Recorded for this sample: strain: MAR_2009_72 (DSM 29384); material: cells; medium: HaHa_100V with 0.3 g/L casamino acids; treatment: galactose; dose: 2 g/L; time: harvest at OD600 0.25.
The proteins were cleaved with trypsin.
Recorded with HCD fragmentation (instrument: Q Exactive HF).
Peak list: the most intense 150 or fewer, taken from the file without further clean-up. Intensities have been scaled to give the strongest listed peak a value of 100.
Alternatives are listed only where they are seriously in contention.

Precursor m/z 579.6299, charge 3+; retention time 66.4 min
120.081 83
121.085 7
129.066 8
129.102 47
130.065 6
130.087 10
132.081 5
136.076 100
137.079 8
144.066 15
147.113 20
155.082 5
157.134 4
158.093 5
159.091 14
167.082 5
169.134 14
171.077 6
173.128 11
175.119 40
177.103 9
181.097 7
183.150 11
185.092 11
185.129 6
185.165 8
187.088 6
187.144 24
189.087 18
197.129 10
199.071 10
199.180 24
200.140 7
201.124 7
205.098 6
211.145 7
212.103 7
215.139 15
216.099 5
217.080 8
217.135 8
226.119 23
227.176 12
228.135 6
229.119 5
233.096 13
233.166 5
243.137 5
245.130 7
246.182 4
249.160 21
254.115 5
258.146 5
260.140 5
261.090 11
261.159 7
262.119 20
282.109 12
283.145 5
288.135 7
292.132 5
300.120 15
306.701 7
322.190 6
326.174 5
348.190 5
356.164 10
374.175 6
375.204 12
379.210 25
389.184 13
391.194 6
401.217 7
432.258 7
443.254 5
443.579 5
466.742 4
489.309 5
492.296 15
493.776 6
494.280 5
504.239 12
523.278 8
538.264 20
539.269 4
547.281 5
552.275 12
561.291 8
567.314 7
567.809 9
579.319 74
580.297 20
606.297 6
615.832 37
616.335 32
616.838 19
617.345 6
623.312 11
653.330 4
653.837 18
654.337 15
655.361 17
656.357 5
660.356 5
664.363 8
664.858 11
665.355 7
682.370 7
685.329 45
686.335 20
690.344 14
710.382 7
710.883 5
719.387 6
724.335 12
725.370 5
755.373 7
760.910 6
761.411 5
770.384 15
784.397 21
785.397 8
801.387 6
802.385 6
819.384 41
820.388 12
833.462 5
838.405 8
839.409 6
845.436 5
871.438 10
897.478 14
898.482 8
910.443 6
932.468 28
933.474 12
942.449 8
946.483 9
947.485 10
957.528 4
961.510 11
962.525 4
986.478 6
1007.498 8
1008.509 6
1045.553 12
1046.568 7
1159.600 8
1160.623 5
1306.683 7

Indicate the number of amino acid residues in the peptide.
Its length is 14 residues.

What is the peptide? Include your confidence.
1. DTTIFNLIEEEKQ(deam)R - 0.99

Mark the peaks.
120.081 imm F, 121.085 imm F iso1, 158.093 y1-NH3, 175.119 y1, 189.087 a2, 199.071 b2-H2O, 217.080 b2, 300.120 b3-H2O, 375.204 IFN internal, 432.258 y3, 466.742 y7++, 523.278 y8++, 561.291 y4, 653.837 y10++, 654.337 y10++ iso1, 690.344 y5, 710.382 y11++, 710.883 y11++ iso1, 760.910 y12++, 761.411 y12++ iso1, 801.387 y6-H2O, 802.385 y6-H2O iso1, 819.384 y6, 820.388 y6 iso1, 932.468 y7, 933.474 y7 iso1, 1045.553 y8, 1159.600 y9, 1306.683 y10

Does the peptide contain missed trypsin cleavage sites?
Missed after K12; count 1.

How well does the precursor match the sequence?
+2.9 ppm, based on a calculated m/z of 579.6282.

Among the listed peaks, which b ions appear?
b2.

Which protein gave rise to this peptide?
Serine hydroxymethyltransferase (glyA, A0ABY0U9V5, Maribacter dokdonensis), residues 4 to 17.